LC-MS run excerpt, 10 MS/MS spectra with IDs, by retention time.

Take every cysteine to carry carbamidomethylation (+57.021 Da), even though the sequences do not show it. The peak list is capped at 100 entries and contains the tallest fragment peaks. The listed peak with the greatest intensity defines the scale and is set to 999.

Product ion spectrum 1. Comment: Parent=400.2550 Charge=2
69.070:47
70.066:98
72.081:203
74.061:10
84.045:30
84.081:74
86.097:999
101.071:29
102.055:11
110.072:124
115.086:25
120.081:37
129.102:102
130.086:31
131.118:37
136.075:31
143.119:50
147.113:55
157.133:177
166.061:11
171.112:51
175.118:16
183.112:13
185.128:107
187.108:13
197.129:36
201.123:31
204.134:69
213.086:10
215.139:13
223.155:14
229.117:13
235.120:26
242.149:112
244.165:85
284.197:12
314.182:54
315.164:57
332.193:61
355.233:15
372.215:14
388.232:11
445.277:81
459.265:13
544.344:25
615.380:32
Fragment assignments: y1 +K = 147.113, y2 +G = 204.134, y3 +Q = 332.193, y4 +L = 445.277, y5 +V = 544.344, y6 +A = 615.380, b2 +IA = 185.128, b4 +AV = 355.233, y1-H2O = 129.102, y1-NH3 = 130.086, y2-NH3 = 187.108, y3-H2O = 314.182, y3-NH3 = 315.164, a2 = 157.133, int. AV-CO = 143.119, int. AV = 171.112, int. LQ = 242.149, int. AVL = 284.197, V immonium = 72.081, Q-NH3 immonium = 84.045, K-NH3 immonium = 84.081, L/I immonium = 86.097, Q immonium = 101.071
Peptide call: IAAVLQGK 0.99
Monoisotopic mass: 798.4963 Da
Order taken from the database: I1-A2

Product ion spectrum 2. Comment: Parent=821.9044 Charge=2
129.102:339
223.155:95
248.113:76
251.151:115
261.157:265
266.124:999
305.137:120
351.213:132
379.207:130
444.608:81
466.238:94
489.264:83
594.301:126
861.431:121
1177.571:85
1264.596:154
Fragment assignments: y2 +NK = 261.157, y4 +LD = 489.264, y8 = 861.431, y12 = 1177.571, y13 +S = 1264.596, b3 +AGH = 266.124, b4 +L = 379.207, b5 +S = 466.238, b7 +GA = 594.301, y1-H2O = 129.102, b3-H2O = 248.113, a4 = 351.213, int. HL-CO = 223.155, int. HL = 251.151
Peptide call: AGHLSGASTGLSDLDNK 0.90
Monoisotopic mass: 1641.7958 Da
Order taken from the database: A1-H3, G6-A7, S8-T9, G10-D13, L14-D15, N16-K17

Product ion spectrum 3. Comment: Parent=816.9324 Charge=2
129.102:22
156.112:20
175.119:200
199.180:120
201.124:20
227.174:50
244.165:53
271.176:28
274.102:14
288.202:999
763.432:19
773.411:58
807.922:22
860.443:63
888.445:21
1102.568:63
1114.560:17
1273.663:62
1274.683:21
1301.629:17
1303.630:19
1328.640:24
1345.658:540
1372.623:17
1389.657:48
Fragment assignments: y1 +R = 175.119, y2 +I = 288.202, y6 = 773.411, y7 +D = 888.445, b2 +II = 227.174, b8 = 860.443, b10 +LE = 1102.568, b12 +QD = 1345.658, y2-NH3 = 271.176, y11-H2O = 1301.629, y12-NH3 = 1389.657, b12-NH3 = 1328.640, a2 = 199.180, prec-H2O++ = 807.922, int. IS = 201.124
Peptide call: IISSTSRDLEQDIR 0.90
Monoisotopic mass: 1631.8479 Da
Order taken from the database: S3-R7, L9-E10, Q11-D12

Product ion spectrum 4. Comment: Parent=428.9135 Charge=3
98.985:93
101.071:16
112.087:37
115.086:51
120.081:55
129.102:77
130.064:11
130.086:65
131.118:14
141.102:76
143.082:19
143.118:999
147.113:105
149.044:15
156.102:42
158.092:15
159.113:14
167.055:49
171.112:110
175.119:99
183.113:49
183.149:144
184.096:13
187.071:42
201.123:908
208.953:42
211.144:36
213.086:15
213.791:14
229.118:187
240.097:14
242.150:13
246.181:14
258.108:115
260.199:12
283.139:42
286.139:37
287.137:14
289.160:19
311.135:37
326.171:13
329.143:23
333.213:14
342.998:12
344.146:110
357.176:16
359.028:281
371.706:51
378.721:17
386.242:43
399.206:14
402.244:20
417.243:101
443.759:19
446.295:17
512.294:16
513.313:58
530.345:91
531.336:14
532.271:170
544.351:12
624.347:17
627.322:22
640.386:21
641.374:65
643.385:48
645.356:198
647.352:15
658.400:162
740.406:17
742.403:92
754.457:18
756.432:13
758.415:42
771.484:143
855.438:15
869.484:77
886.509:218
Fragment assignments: y1 +K = 147.113, y2 +L = 260.199, y4 +NR = 530.345, y5 +Q = 658.400, y6 +L = 771.484, y6++ = 386.242, y7 +D = 886.509, y7++ = 443.759, b2 +GI = 171.112, b3 +D = 286.139, y1-H2O = 129.102, y1-NH3 = 130.086, y4-NH3 = 513.313, y5-NH3 = 641.374, y6-NH3 = 754.457, y7-NH3 = 869.484, a2 = 143.118, int. DID = 344.146, int. DLQ = 357.176, int. QNR = 399.206, int. LQNR = 512.294, Q immonium = 101.071, R-NH3 immonium = 112.087
Peptide call: GIDIDLQNRLK 0.99
Monoisotopic mass: 1283.7197 Da
Order taken from the database: G1-I2, N8-R9

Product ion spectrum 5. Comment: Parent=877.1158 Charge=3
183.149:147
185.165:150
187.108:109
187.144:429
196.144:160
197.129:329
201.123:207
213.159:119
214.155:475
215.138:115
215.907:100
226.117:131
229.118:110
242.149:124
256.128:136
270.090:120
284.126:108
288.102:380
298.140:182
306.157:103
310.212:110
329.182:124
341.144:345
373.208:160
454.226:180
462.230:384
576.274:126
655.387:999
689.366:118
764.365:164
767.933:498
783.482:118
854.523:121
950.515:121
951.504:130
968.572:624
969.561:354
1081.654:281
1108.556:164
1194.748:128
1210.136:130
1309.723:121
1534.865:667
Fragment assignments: y7 = 655.387, y8 +K = 783.482, y9 +A = 854.523, y10 +N = 968.572, y11 +I = 1081.654, y12 +L = 1194.748, y15 +PQD = 1534.865, y15++ = 767.933, b3-H2O = 288.102, int. AAV = 242.149, int. PQD = 341.144
Peptide call: MSSVDIDTVM[Oxidation]PQDLINAKPAAAAVR 0.85
Monoisotopic mass: 2628.3251 Da
Order taken from the database: M1-M10, P11-D13, P19-R25

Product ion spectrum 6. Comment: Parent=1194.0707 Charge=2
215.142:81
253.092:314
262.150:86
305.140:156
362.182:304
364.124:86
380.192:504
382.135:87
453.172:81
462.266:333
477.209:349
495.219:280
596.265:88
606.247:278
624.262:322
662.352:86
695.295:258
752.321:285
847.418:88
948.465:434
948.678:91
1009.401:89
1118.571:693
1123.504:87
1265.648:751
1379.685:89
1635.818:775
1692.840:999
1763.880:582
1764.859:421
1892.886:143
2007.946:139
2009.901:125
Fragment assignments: y8 = 847.418, y9 +T = 948.465, y11 +GI = 1118.571, y12 +F = 1265.648, y15 +PCL = 1635.818, y16 +G = 1692.840, y17 +A = 1763.880, y18 +E = 1892.886, y19 +D = 2007.946, b3 +ELH = 380.192, b4 +D = 495.219, b5 +E = 624.262, b6 +A = 695.295, b7 +G = 752.321, b9 +PC = 1009.401, b3-H2O = 362.182, b4-H2O = 477.209, b5-H2O = 606.247, a2 = 215.142, a5 = 596.265, int. HD = 253.092, int. HDE-H2O = 364.124, int. HDE = 382.135, int. HDEA = 453.172
Peptide call: ELHDEAGPCLFGITASAESINR 0.90
Monoisotopic mass: 2386.1223 Da
Order taken from the database: E1-H3, P8-C9, G12-I13, A15-R22

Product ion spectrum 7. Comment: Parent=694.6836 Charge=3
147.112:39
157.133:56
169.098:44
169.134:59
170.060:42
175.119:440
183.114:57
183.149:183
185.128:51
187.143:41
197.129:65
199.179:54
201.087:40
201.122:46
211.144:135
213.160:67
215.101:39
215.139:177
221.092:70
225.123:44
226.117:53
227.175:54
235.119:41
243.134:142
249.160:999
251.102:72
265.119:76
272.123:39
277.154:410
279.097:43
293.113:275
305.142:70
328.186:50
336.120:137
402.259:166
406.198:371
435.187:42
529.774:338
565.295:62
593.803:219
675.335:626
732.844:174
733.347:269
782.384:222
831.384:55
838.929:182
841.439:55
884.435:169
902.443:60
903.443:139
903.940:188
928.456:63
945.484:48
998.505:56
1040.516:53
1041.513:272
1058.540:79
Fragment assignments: y1 +R = 175.119, y3 +AR = 402.259, y9 = 1058.540, y9++ = 529.774, y10++ +A = 565.295, y11++ +G = 593.803, y12++ +Y = 675.335, y13++ +D = 732.844, y14++ +V = 782.384, y15++ +L = 838.929, y16++ +E = 903.443, b2 +LY = 277.154, b3 +E = 406.198, y7-NH3 = 831.384, y9-NH3 = 1041.513, a2 = 249.160, int. AP = 169.098, int. PL-CO = 183.149, int. AE = 201.087, int. PL = 211.144, int. LV = 213.160, int. VD = 215.101, int. EL-CO = 215.139, int. YG = 221.092, int. EL-H2O = 225.123, int. GAP = 226.117, int. EL = 243.134, int. DY-CO = 251.102, int. YE-CO = 265.119, int. DY = 279.097, int. YE = 293.113, int. LVD = 328.186, int. DYG = 336.120, int. VDYG = 435.187, y13++ M+1 = 733.347, y16++ M+1 = 903.940
Peptide call: LYELVDYGAPLMAEDARR 0.99
Monoisotopic mass: 2081.0252 Da
Order taken from the database: L1-Y2, P10-D15, A16-R17

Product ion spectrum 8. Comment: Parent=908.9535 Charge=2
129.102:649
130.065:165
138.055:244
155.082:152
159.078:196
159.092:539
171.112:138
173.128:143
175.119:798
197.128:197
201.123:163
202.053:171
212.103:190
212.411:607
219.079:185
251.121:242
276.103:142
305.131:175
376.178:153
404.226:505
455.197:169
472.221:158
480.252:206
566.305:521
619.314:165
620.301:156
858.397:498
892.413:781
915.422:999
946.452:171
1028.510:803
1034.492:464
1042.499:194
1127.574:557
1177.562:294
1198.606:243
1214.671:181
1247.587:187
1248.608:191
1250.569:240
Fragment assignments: y1 +R = 175.119, y3 +TQ = 404.226, y5 +TD = 620.301, y7 +HT = 858.397, y8 +G = 915.422, y9 +I = 1028.510, y10 +V = 1127.574, y11 +A = 1198.606, b4 = 472.221, int. GL = 171.112, W immonium = 159.092
Peptide call: WGLDFAVIGHTTDTQR 0.99
Monoisotopic mass: 1815.8904 Da
Order taken from the database: W1-D4, H10-T11, T12-D13, T14-Q15

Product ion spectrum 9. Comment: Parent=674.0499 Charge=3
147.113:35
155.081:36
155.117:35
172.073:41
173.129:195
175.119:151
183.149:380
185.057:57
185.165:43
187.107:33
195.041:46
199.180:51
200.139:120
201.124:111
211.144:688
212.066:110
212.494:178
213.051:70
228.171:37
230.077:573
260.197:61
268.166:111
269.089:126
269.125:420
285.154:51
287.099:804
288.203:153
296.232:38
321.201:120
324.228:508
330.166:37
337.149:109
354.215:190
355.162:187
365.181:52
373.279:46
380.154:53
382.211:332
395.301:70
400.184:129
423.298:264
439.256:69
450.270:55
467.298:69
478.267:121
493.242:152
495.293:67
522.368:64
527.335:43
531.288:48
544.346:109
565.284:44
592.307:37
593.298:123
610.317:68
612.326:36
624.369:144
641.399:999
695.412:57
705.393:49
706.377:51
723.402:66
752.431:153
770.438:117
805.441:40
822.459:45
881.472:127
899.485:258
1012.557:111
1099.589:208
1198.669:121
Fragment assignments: y1 +K = 147.113, y2 +L = 260.197, y3 +L = 373.279, y5 +GN = 544.346, y6 +P = 641.399, y6++ = 321.201, y7 +E = 770.438, y8 +E = 899.485, y9 +I = 1012.557, y10 +S = 1099.589, y11 +V = 1198.669, b2 +DN = 230.077, b3 +G = 287.099, b4 +L = 400.184, b6 +PL = 610.317, b7 +I = 723.402, b8 +V = 822.459, y6-NH3 = 624.369, y7-H2O = 752.431, y8-H2O = 881.472, b2-H2O = 212.066, b2-NH3 = 213.051, b3-H2O = 269.089, b6-H2O = 592.307, b6-NH3 = 593.298, b7-H2O = 705.393, b7-NH3 = 706.377, b8-NH3 = 805.441, a7 = 695.412, int. PG = 155.081, int. NG = 172.073, int. SI-CO = 173.129, int. LP-CO = 183.149, int. VS = 187.107, int. SI = 201.124, int. LP = 211.144, int. GLP = 268.166, int. PGN = 269.125, int. NGL = 285.154, int. LPL = 324.228, int. SIE = 330.166, int. NGLP = 382.211, int. PLIV = 423.298, int. PGNLL = 495.293, int. PLIVV = 522.368
Peptide call: DNGLPLIVVSIEEPGNLLK 0.99
Monoisotopic mass: 2019.1252 Da
Order taken from the database: D1-N2, P5-L6, G15-N16

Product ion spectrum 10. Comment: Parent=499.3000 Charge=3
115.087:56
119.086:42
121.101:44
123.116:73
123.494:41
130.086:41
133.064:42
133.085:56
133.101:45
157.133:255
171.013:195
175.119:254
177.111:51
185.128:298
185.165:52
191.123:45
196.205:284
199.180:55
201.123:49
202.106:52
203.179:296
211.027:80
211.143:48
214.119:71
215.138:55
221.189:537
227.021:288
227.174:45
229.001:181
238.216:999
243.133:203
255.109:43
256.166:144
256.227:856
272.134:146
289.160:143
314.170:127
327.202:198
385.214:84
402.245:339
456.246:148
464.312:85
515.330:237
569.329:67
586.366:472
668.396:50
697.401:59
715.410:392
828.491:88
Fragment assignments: y1 +R = 175.119, y2 +N = 289.160, y3 +L = 402.245, y4 +I = 515.330, y5 +A = 586.366, y6 +E = 715.410, y7 +L = 828.491, b2 +IA = 185.128, b3 +A = 256.166, b4 +A = 327.202, b6 +IE = 569.329, b7 +V = 668.396, y2-NH3 = 272.134, y3-NH3 = 385.214, y6-H2O = 697.401, a2 = 157.133, int. AAA = 214.119, int. AIE = 314.170
Peptide call: IAAAIEVLEAILNR 0.99
Monoisotopic mass: 1494.8770 Da
Order taken from the database: I1-A2, I5-E6

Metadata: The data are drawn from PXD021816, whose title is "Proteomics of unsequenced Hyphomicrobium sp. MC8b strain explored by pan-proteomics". The sample under study is from Hyphomicrobium sp. MC8b. Recorded for this sample: strain: MC8b; material: cells; medium: mineral minimal medium; time: exponential phase; genome: PRJEB40967. Enzymatic digestion was performed using trypsin. MS used: Q Exactive HF.